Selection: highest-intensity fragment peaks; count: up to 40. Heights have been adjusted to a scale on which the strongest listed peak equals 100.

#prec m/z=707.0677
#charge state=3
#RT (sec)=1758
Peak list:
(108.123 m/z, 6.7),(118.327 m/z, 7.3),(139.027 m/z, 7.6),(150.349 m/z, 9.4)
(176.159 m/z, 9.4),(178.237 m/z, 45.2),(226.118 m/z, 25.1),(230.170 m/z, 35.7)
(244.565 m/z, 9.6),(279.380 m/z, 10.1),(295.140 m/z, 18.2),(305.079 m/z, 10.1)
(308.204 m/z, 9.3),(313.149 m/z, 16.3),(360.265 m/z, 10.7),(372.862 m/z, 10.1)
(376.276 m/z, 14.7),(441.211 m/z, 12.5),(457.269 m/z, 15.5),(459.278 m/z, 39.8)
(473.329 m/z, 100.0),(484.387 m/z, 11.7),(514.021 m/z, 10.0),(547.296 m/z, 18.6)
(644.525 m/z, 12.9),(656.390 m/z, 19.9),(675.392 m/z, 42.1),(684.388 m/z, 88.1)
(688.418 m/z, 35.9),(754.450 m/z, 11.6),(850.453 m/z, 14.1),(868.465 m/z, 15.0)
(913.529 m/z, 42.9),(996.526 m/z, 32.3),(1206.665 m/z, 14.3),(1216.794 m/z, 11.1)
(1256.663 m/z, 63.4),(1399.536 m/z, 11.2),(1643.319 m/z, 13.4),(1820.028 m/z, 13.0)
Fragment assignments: 473.329 [y2]; 684.388 [b4]; 913.529 [y6]; 459.278 [b2]; 688.418 [y4]; 230.170 [tag ion]; 996.526 [b7]; 226.118 [internal QP]; 656.390 [a4]; 295.140 [internal QPS-H2O]; 313.149 [internal QPS]; 457.269 [y6++]; 868.465 [b6]; 376.276 [y1]; 1206.665 [b9]; 850.453 [b6-H2O]; 441.211 [internal QPSQ]
Sequences that fit:
1. (+229.16)-TQPQPSQPLPQSQPK(+229.16): confident, 99%
Modifications: a TMT 6/10/11-plex tag on the N-terminus and a TMT 6/10/11-plex tag on K15
Calculated mass: 2118.1839 Da
Explained intensity: 60%
Cleavages seen: 8 of 14
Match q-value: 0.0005
Protein match: AP2-associated protein kinase 1 (AAK1, A0ABI7ZE85)
Protein positions: 420-434
Organism: Felis catus
Observed mass: 2118.181 Da

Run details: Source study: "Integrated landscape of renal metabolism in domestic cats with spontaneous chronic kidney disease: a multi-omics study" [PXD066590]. Source organism: Felis catus. Conditions of this sample: material: kidney medulla. Proteins were cut into peptides with trypsin. The peptides were measured on Orbitrap Fusion Lumos.